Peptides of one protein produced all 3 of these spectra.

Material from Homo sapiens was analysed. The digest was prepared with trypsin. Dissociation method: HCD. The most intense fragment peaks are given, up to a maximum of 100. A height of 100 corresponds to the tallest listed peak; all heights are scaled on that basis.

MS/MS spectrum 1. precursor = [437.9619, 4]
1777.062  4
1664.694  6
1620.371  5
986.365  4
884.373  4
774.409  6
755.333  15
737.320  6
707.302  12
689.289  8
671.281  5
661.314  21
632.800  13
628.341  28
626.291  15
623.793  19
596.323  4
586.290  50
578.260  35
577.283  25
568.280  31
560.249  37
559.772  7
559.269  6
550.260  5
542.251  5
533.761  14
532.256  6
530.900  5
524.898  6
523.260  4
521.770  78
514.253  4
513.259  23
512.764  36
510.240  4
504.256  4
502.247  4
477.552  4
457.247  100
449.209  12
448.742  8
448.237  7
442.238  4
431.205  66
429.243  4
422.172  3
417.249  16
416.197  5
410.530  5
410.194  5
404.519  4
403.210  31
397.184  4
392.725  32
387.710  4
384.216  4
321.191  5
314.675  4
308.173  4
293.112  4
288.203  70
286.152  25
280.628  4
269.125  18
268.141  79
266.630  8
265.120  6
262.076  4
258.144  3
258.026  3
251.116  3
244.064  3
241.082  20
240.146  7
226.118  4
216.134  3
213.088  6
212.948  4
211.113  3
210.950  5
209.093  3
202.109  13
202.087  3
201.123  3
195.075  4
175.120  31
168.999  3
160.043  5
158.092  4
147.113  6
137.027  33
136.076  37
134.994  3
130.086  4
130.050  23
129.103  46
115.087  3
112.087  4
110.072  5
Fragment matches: 457.247 (y7(2+)) | 268.141 (b2-H2O) | 521.770 (y8(2+)) | 288.203 (y2) | 431.205 (b3-H2O) | 586.290 (y9(2+)) | 136.076 (imm(Y)) | 560.249 (b4-H2O) | 512.764 (y8-H2O(2+)) | 578.260 (b4) | 392.725 (y6(2+)) | 175.120 (y1) | 628.341 (y5) | 286.152 (b2) | 577.283 (y9-H2O(2+)) | 513.259 (y8-NH3(2+)) | 269.125 (b2-NH3) | 417.249 (y3) | 707.302 (b5) | 689.289 (b5-H2O) | 448.742 (y7-H2O(2+) M+1) | 448.237 (y7-H2O(2+)) | 265.120 (YE-CO internal) | 550.260 (a4) | 112.087 (imm(R-NH3)) | 293.112 (YE internal) | 384.216 (y6-NH3(2+)) | 314.675 (y5(2+)) | 280.628 (b4-H2O(2+)) | 158.092 (y1-NH3)
Assignment: ERYEEEERPNEIR (prob. 99%)

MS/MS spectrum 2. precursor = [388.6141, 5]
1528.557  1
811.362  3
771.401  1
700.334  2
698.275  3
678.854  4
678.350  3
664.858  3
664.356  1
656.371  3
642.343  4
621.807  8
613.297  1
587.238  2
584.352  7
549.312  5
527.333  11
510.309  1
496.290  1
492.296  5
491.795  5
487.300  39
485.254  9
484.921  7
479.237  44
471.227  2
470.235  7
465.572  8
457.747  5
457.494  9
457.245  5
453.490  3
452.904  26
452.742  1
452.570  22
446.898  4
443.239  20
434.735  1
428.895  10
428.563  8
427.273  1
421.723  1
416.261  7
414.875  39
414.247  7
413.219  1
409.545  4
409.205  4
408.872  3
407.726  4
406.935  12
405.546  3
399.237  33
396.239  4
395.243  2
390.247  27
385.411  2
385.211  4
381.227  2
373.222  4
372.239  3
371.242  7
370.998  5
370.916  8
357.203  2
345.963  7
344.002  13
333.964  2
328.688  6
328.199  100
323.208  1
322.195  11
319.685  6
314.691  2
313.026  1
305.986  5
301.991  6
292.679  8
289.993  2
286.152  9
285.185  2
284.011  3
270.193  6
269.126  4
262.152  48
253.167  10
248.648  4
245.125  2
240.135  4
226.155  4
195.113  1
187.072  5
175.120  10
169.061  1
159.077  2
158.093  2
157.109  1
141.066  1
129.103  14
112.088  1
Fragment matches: 328.199 (y8(3+)) | 262.152 (y2) | 479.237 (b8(2+)) | 414.875 (b10(3+)) | 487.300 (y4) | 399.237 (b3) | 390.247 (y3) | 452.904 (b11(3+) M+1) | 452.570 (b11(3+)) | 527.333 (b4) | 253.167 (b2-NH3) | 428.895 (y11(3+) M+1) | 175.120 (y1) | 286.152 (RE internal) | 485.254 (b12(3+) M+1) | 428.563 (y11(3+)) | 621.807 (b10(2+)) | 292.679 (y5(2+)) | 584.352 (y5) | 371.242 (a3) | 484.921 (b12(3+)) | 470.235 (b8-H2O(2+)) | 414.247 (REK internal) | 328.688 (b5(2+)) | 319.685 (b5-H2O(2+)) | 270.193 (b2) | 549.312 (y9(2+)) | 187.072 (EG internal) | 492.296 (y8(2+) M+1) | 491.795 (y8(2+)) | 678.854 (b11(2+) M+1) | 373.222 (y3-NH3) | 385.211 (p-NH3(5+)) | 226.155 (PK internal) | 642.343 (y11(2+)) | 396.239 (REK-H2O internal) | 678.350 (b11(2+)) | 372.239 (y3-H2O) | 656.371 (b5) | 385.411 (p-NH3(5+) M+1) | 285.185 (y7(3+)) | 245.125 (y2-NH3) | 159.077 (EG-CO internal) | 381.227 (b3-H2O) | 357.203 (b6(2+)) | 158.093 (y1-NH3) | 169.061 (EG-H2O internal) | 421.723 (b7(2+)) | 323.208 (PPK internal) | 427.273 (y7(2+)) | 613.297 (b10-NH3(2+)) | 510.309 (b4-NH3) | 195.113 (PP internal) | 157.109 (y1-H2O) | 496.290 (ERLP internal) | 112.088 (imm(R-NH3))
Assignment: IREKEGEDERLPPKSR (prob. 99%)

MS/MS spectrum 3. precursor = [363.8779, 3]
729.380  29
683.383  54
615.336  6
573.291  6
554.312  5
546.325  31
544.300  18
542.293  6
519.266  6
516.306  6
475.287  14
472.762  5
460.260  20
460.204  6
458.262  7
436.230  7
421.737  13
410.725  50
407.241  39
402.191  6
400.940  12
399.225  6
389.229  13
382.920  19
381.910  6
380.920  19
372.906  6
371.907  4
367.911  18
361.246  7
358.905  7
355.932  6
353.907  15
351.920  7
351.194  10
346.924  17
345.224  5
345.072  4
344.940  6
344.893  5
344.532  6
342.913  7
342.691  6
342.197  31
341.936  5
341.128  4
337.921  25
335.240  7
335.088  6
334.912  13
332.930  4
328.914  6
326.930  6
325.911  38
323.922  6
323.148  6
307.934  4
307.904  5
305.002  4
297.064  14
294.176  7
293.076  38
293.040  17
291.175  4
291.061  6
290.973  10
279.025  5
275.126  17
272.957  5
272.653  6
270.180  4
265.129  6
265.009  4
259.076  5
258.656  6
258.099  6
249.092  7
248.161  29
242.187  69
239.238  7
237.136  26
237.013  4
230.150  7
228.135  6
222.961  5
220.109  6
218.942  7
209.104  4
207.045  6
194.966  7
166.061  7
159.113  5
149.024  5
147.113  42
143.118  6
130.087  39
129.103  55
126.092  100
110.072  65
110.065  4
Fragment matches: 242.187 (a2) | 110.072 (imm(H)) | 129.103 (y1-H2O) | 683.383 (y6) | 410.725 (y7(2+)) | 147.113 (y1) | 130.087 (y1-NH3) | 407.241 (b3) | 546.325 (y5) | 342.197 (y6(2+)) | 729.380 (b6) | 248.161 (y2) | 237.136 (VH internal) | 460.260 (y8(2+)) | 544.300 (b4) | 275.126 (HH internal) | 475.287 (y4) | 389.229 (b3-H2O) | 421.737 (b7(2+)) | 458.262 (y4-NH3) | 361.246 (y3) | 436.230 (HANL internal) | 230.150 (y2-H2O) | 143.118 (a1) | 272.653 (b4(2+)) | 516.306 (a4) | 228.135 (NL internal) | 323.148 (HAN internal) | 460.204 (HHAN internal) | 615.336 (b5) | 209.104 (HA internal) | 270.180 (b2)
Assignment: (ac)-KVHHANLTK (prob. 99%)

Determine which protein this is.
CXADR-like membrane protein (CLMP, Q9H6B4).

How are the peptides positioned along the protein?
IREKEGEDERLPPKSR (169-184), ERYEEEERPNEIR (262-274), KVHHANLTK (347-355).

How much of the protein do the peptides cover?
The covered part amounts to 38 of 373 residues (10%).